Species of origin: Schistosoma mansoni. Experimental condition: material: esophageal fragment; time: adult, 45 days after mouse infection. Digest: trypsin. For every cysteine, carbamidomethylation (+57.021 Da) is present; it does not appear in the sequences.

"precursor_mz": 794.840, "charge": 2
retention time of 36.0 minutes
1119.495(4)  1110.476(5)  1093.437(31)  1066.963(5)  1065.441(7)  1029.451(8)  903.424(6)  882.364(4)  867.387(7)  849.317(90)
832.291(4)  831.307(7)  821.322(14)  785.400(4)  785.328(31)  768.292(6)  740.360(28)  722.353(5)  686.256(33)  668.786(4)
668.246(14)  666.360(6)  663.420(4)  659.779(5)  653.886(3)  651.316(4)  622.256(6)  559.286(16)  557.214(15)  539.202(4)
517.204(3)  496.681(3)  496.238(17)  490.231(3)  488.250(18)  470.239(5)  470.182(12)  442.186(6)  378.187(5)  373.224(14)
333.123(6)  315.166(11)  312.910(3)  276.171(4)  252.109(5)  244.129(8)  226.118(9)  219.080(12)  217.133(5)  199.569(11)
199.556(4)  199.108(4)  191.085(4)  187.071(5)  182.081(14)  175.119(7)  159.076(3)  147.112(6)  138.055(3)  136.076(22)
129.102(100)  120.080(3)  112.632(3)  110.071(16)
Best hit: M(ox)ANHSEYPFKDAY
Confidence: 99%
PTMs: oxidation on M1 | Molecular formula: C71H97N17O23S | Theoretical neutral mass: 1587.6664 Da | Backbone bonds with an ion: 9 of 12 | Source protein: Aldo-keto reductase, putative (G4LXS0) | Location: 298-310 | Organism: Schistosoma mansoni | Measured neutral mass: 1587.665 Da | Order not fixed by the main ion series: M1-A2, P8-F9, K10-D11
Fragment ions:
y1	182.081
y4	496.238
y6	740.360
y7	903.424
y9	1119.495
b2	219.080
b3	333.123
b4	470.182
b5	557.214
b6	686.256
b7	849.317
b9	1093.437
b11^2+	668.786
y6-18	722.353
b5-18	539.202
b6-64	622.256
b6-18	668.246
b7-18	831.307
b7-17	832.291
b11-18^2+	659.779
a2	191.085
a4	442.186
a7	821.322
a9	1065.441
internal DA-28	159.076
internal DA	187.071
internal KD	244.129
internal NH	252.109
internal FK	276.171
internal KDA	315.166
internal PFK	373.224
internal PFKD	488.250
internal HSEY	517.204
internal PFKDA	559.286
imm H	110.071
imm F	120.080
imm Y	136.076